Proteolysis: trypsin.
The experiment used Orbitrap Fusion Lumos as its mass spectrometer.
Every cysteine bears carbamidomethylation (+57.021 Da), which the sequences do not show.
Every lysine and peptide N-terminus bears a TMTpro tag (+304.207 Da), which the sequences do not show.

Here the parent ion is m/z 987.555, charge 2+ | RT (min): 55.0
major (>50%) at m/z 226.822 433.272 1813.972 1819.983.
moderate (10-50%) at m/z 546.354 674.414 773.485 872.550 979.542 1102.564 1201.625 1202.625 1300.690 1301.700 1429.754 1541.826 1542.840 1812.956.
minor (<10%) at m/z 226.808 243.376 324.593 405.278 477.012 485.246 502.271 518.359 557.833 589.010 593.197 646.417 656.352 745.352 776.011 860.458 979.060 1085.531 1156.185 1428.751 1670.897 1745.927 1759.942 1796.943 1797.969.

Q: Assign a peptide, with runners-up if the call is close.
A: QLQVVNQSSALAQQR
Estimated confidence: 0.99

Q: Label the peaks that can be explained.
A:
405.278: a1
433.272: b1
485.246: y4-NH3
502.271: y4
518.359: a2
546.354: b2
646.417: a3
674.414: b3
773.485: b4
860.458: y8
872.550: b5
1085.531: y10-NH3
1102.564: y10
1201.625: y11
1202.625: y11 M+1
1300.690: y12
1428.751: y13
1541.826: y14

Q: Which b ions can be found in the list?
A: b1, b2, b3, b4 and b5.

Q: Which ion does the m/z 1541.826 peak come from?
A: Peak at m/z 1541.826, assigned y14: the last 14 residues (LQVVNQSSALAQQR), charge 1+.